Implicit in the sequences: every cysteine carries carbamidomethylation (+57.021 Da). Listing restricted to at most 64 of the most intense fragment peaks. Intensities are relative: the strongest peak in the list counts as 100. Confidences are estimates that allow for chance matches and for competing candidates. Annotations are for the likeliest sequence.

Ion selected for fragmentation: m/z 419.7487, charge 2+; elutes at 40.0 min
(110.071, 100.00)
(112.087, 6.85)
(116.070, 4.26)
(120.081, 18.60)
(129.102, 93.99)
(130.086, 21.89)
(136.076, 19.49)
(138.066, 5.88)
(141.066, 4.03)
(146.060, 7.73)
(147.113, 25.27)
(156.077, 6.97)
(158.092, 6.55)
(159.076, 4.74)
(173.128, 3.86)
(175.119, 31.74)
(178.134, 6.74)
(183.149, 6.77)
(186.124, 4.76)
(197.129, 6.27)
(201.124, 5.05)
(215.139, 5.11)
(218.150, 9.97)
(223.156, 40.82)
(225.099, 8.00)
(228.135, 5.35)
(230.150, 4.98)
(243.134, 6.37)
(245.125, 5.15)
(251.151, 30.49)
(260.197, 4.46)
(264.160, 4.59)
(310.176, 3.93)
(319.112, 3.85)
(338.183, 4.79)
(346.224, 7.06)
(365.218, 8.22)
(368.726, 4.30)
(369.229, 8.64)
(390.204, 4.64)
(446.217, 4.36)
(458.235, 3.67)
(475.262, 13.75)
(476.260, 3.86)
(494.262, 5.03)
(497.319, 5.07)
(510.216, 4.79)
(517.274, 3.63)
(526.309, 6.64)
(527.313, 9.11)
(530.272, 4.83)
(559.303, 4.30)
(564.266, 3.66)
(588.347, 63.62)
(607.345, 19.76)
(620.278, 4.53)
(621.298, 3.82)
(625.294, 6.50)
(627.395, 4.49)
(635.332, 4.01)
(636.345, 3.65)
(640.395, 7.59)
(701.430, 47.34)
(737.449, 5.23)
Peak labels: 110.071 imm H | 112.087 imm R-17 | 158.092 y1-17 | 175.119 y1 | 223.156 a2 | 228.135 int(IN) | 245.125 y2-17 | 251.151 b2 | 346.224 b3-18 | 458.235 y4-17 | 475.262 y4 | 588.347 y5 | 701.430 y6
Peptide candidates:
- HLINVSR (0.98)
Mods: none; Formula: C36H63N13O10; Error: +0.9 ppm; Share of listed intensity explained: 45%; Backbone bonds with an ion: 4 of 6; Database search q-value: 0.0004; Precursor neutral mass: 837.483 Da; Stretches of unproven order: N4-S6

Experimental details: Proteolysis: trypsin. MS2 spectra: HCD, acquired on Orbitrap Exploris 480.